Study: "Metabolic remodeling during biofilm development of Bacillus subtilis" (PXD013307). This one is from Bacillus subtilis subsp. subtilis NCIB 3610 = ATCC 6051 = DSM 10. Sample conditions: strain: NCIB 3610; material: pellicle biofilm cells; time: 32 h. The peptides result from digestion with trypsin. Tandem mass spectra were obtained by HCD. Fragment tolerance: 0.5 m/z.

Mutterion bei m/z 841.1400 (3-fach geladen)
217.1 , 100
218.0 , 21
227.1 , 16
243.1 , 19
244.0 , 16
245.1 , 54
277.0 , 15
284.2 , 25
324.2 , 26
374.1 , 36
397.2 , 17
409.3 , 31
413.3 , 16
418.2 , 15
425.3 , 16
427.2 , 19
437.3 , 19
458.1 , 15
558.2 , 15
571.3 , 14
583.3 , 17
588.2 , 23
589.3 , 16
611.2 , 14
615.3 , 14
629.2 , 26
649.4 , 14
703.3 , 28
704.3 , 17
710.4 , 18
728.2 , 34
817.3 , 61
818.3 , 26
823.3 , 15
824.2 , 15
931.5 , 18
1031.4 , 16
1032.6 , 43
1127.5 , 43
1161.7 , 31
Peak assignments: 425.3 y3, 583.3 y5, 817.3 y7, 409.3 y7^2, 649.4 b6, 703.3 y6-NH3, 818.3 y7 iso1
Suggested sequence: VPILLLLGEHEVIYDPHSALHR (prob. 60%)
Precursor neutral mass: 2520.398 Da